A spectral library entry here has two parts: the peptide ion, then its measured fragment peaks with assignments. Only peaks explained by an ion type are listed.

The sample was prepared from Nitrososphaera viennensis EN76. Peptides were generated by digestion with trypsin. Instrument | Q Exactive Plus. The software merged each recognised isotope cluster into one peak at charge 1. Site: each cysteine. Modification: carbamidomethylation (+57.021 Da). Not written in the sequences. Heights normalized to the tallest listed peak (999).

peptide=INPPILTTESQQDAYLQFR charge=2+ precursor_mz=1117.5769
```
1. 175.119 = 28 (y1)
2. 183.149 = 15 (int. PI-CO)
3. 195.113 = 15 (int. PP)
4. 211.108 = 16 (b2-NH3)
5. 211.144 = 19 (int. PI)
6. 228.134 = 106 (b2)
7. 308.197 = 118 (int. PPI)
8. 322.187 = 41 (y2)
9. 324.226 = 16 (int. PIL)
10. 405.214 = 16 (b4-NH3)
11. 421.281 = 96 (int. PPIL)
12. 422.236 = 20 (b4)
13. 450.246 = 46 (y3)
14. 518.297 = 15 (b5-NH3)
15. 522.331 = 31 (int. PPILT)
16. 535.324 = 15 (b5)
17. 563.330 = 40 (y4)
18. 726.398 = 27 (y5)
19. 797.431 = 97 (y6)
20. 912.456 = 30 (y7)
21. 1040.518 = 41 (y8)
22. 1168.582 = 20 (y9)
23. 1255.604 = 103 (y10)
24. 1384.649 = 71 (y11)
25. 1485.697 = 147 (y12)
26. 1586.748 = 215 (y13)
27. 1699.828 = 170 (y14)
28. 1812.906 = 11 (y15)
29. 1909.964 = 176 (y16)
30. 1989.003 = 71 (y17-H2O)
31. 2007.019 = 999 (y17)
```
P(correct): 99%

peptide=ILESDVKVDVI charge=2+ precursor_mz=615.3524
```
1. 86.097 = 999 (imm. L/I)
2. 102.055 = 22 (imm. E)
3. 132.102 = 114 (y1)
4. 199.180 = 600 (a2)
5. 215.139 = 83 (int. LE-CO)
6. 227.175 = 292 (b2)
7. 231.170 = 22 (y2)
8. 243.134 = 58 (int. LE)
9. 332.107 = 28 (int. ESD)
10. 343.198 = 24 (int. DVK)
11. 431.177 = 26 (int. ESDV)
12. 442.266 = 116 (int. DVKV)
13. 573.358 = 56 (y5)
14. 787.459 = 15 (y7)
15. 874.483 = 33 (y8)
16. 985.505 = 43 (y9-H2O)
17. 999.528 = 19 (b9)
18. 1003.526 = 74 (y9)
19. 1116.609 = 40 (y10)
```
P(correct): 99%